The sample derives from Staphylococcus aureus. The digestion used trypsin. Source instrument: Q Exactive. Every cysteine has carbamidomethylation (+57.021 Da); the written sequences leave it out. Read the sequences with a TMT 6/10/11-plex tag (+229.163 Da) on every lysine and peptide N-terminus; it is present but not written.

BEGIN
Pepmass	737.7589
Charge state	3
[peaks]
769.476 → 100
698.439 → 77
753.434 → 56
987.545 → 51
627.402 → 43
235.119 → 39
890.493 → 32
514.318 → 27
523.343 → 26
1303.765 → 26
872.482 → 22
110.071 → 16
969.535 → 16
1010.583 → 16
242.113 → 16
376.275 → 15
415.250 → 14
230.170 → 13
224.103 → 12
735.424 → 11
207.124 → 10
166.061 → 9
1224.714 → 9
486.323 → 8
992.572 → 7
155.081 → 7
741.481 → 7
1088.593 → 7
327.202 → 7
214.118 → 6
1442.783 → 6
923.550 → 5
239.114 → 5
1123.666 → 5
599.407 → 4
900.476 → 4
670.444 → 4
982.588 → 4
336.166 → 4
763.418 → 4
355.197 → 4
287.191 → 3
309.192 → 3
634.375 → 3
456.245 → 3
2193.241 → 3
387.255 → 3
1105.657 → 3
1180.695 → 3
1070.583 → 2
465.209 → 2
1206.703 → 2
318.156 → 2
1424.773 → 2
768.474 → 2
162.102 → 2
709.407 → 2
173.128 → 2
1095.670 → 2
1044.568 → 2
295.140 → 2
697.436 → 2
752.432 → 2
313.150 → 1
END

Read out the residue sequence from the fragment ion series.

The precursor ion (m/z 737.7589, charge 3+) has a neutral mass of 2210.255 Da.

y series, C-terminal residue first, counted from water plus a proton (19.018):
y1 376.275: +357.257 = K(+229.16)
y2 523.343: +147.068 = F
y4 753.434: +230.091 = possibly E + T, or M + V (order not shown)
y5 890.493: +137.059 = H
y6 987.545: +97.052 = P
y7 1088.593: +101.048 = T
y ion 1442.783: +354.190 = a gap that this step does not resolve
The gap from the last y ion to the whole peptide (MH+) is 768.48, which corresponds to a gap that this step does not resolve

b ladder, read from the N-terminal end, beginning with a proton (1.007):
b1 287.191: +286.184 = G with the terminal +229.16
b2 415.250: +128.059 = Q
b3 514.318: +99.068 = V
b4 627.402: +113.084 = L/I
b5 698.439: +71.037 = A
b6 769.476: +71.037 = A
b8 923.550: +154.074 = possibly G + P (order not shown)
b9 1010.583: +87.033 = S
b10 1123.666: +113.083 = L/I
b11 1224.714: +101.048 = T

The steps fix GQVLAA[154.074 Da]SLTPH[230.091 Da]FK, where a mass stands for residues that they leave open. L stands for leucine or isoleucine, which have the same mass.

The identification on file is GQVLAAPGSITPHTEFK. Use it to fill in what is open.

PG accounts for the 154.074 gap (calc. 154.074).
TE accounts for the 230.091 gap (calc. 230.090).
Whole peptide: calculated 2210.246 Da, measured 2210.255.

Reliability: secure
Annotated peaks:
110.07 → imm(H)
155.08 → int PG
207.12 → int PH-CO
224.10 → int PGS-H2O
230.17 → cleaved tag
235.12 → int PH
239.11 → int HT
242.11 → int PGS
287.19 → b1
313.15 → int APGS
318.16 → int TPH-H2O
336.17 → int TPH
355.20 → int PGSI
376.28 → y1
387.26 → a2
415.25 → b2
456.25 → int PGSIT
465.21 → int PHTE
486.32 → a3
514.32 → b3
523.34 → y2
599.41 → a4
627.40 → b4
634.38 → y3-H2O
670.44 → a5
698.44 → b5
735.42 → y4-H2O
741.48 → a6
753.43 → y4
769.48 → b6
872.48 → y5-H2O
890.49 → y5
923.55 → b8
969.54 → y6-H2O
982.59 → a9
987.55 → y6
992.57 → b9-H2O
1010.58 → b9
1070.58 → y7-H2O
1088.59 → y7
1095.67 → a10
1105.66 → b10-H2O
1123.67 → b10
1206.70 → b11-H2O
1224.71 → b11
1303.77 → b12-H2O
1424.77 → y11-H2O
1442.78 → y11